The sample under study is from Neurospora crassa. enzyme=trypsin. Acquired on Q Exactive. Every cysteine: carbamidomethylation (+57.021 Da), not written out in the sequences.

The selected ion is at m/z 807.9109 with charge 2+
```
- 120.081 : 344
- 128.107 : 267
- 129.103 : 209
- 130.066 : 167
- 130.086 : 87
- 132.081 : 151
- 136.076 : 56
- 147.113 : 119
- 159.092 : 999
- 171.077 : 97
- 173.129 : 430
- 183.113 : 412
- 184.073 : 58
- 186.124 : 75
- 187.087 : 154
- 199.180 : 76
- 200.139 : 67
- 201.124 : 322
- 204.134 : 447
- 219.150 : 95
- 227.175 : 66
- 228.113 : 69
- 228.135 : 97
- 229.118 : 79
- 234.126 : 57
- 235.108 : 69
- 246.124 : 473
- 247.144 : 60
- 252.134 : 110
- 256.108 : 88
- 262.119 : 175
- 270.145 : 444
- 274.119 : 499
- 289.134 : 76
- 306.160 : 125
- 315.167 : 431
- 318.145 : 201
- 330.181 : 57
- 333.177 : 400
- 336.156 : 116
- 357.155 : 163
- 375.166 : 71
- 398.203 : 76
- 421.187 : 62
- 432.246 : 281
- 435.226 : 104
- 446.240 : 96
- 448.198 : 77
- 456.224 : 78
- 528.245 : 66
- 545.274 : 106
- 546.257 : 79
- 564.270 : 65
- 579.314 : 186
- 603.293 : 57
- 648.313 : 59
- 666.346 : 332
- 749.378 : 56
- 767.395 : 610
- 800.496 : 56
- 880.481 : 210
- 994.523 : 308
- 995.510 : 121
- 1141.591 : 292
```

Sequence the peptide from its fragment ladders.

The precursor sits at m/z 807.9109 with charge 2+, so the neutral mass is 1613.807 Da.

The y series goes from the C-terminus, and its starting value is water plus a proton (19.018):
y1 147.113: +128.095 = K
y2 204.134: +57.021 = G
y3 333.177: +129.043 = E
y4 432.246: +99.069 = V
y5 579.314: +147.068 = F
y6 666.346: +87.032 = S
y7 767.395: +101.049 = T
y8 880.481: +113.086 = L/I
y9 994.523: +114.042 = N
y10 1141.591: +147.068 = F
From the last y ion to the intact peptide (MH+): 473.22 = an unresolved gap

Result: [473.22 Da]FNLTSFVEGK, incomplete where a mass is shown. L stands for leucine or isoleucine, which have the same mass.

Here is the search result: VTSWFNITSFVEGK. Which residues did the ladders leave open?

VTSW accounts for the 473.22 gap (calc. 473.227).
Calculated mass 1613.809 Da; observed 1613.807 Da.

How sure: confident, 99%
Ion assignments:
- 120.081: Imm-F
- 129.103: y1-H2O
- 130.086: y1-NH3
- 147.113: y1
- 159.092: Imm-W
- 173.129: a2
- 183.113: b2-H2O
- 186.124: y2-H2O
- 200.139: int NI-CO
- 201.124: b2
- 204.134: y2
- 219.150: int FV-CO
- 228.135: int NI
- 229.118: int VE
- 234.126: int FN-CO
- 235.108: int SF
- 246.124: int SW-CO
- 247.144: int FV
- 256.108: int SW-H2O
- 262.119: int FN
- 270.145: b3-H2O
- 274.119: int SW
- 315.167: y3-H2O
- 318.145: int TSF-H2O
- 333.177: y3
- 336.156: int TSF
- 357.155: int TSW-H2O
- 375.166: int TSW
- 421.187: int SWF
- 432.246: y4
- 435.226: int TSFV
- 448.198: int WFN
- 456.224: b4-H2O
- 579.314: y5
- 603.293: b5-H2O
- 666.346: y6
- 749.378: y7-H2O
- 767.395: y7
- 880.481: y8
- 994.523: y9
- 1141.591: y10